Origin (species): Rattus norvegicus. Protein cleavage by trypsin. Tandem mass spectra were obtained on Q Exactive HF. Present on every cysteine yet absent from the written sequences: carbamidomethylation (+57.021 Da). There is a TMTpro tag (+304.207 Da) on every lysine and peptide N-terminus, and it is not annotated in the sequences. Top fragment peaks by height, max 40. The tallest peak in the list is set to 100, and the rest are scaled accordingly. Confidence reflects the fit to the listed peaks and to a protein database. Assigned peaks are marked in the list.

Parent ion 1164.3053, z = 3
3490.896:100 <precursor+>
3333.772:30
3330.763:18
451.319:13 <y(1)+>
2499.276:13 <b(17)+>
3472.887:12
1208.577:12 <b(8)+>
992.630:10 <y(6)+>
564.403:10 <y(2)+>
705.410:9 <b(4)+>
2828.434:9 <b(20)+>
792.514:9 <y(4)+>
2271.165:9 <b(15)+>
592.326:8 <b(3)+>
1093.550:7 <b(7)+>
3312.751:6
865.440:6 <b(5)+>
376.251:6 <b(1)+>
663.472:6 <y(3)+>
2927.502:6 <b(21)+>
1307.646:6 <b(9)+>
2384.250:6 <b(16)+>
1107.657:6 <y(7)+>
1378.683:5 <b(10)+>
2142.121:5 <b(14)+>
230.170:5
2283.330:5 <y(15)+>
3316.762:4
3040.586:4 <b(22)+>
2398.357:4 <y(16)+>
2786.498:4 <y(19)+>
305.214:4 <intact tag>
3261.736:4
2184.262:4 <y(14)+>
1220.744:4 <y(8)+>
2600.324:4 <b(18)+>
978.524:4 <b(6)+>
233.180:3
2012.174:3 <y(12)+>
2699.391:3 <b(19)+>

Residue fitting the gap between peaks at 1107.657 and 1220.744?
Peak-to-peak difference 113.087; matches leucine or isoleucine (L/I), residue mass 113.084.

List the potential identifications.
ASEICLDDVATTEKELDTVEVLK
Confidence in the match: high